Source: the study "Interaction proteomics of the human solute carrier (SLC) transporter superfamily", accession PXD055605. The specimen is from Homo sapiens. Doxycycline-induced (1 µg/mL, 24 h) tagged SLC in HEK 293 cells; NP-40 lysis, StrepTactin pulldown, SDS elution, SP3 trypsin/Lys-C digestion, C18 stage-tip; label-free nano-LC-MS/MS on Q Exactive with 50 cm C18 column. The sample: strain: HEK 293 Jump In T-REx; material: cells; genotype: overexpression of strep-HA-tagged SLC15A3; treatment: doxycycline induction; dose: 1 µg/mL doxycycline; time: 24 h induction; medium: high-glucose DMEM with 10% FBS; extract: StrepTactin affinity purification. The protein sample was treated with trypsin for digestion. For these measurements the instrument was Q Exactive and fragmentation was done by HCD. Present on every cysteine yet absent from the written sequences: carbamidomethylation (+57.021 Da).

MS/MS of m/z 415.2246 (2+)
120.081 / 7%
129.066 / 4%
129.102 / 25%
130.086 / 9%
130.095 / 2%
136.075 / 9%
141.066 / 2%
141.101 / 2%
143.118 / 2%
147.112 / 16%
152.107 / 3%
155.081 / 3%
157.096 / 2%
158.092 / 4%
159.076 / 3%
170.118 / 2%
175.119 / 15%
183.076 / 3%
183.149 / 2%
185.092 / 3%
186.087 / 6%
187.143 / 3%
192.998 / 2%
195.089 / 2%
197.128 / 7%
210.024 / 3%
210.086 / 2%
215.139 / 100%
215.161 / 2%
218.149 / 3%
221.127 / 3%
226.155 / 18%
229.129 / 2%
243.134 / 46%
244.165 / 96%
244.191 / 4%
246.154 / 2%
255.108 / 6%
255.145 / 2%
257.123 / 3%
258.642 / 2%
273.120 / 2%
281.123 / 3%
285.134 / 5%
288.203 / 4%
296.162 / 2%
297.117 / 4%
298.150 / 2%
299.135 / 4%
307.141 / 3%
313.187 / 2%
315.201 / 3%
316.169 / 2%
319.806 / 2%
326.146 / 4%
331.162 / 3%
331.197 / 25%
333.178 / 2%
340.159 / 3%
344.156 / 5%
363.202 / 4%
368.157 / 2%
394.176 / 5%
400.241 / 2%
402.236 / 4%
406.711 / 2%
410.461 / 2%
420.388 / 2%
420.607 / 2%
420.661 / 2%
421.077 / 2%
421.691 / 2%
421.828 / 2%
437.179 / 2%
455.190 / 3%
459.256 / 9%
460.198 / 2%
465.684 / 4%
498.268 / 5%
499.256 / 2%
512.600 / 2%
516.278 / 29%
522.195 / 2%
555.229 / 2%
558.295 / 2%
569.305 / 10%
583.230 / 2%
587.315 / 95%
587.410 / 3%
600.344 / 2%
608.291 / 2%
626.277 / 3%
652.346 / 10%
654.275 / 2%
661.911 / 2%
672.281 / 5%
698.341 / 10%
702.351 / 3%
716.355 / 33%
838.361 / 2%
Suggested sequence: LEAGGASPK
Confidence: confident, 99%
Modified residues: none | Molecular formula: C35H60N10O13 | Calculated monoisotopic mass: 828.4341 Da | Precursor mass error: +0.6 ppm | Matched intensity: 72% | Cleavages seen: 8 of 8 | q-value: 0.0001 | Protein: Uncharacterized protein C6orf47 (C6orf47, O95873) | Location: 106-114
Explained peaks: y1 (147.112), y2 (244.165), y3 (331.197), y4 (402.236), y5 (459.256), y6 (516.278), y6 2+ (258.642), y7 (587.315), y8 (716.355), b2 (243.134), y1-H2O (129.102), y1-NH3 (130.086), y2-H2O (226.155), y3-H2O (313.187), y5-H2O 2+ (221.127), y6-H2O (498.268), y7-H2O (569.305), y8-H2O (698.341), b3-H2O (296.162), a2 (215.139), p-NH3 2+ (406.711), internal AG (129.066), internal AS-H2O (141.066), internal SP-CO (157.096), internal AS (159.076), internal SP (185.092), internal AGG (186.087), internal AGGA (257.123), internal GGAS (273.120)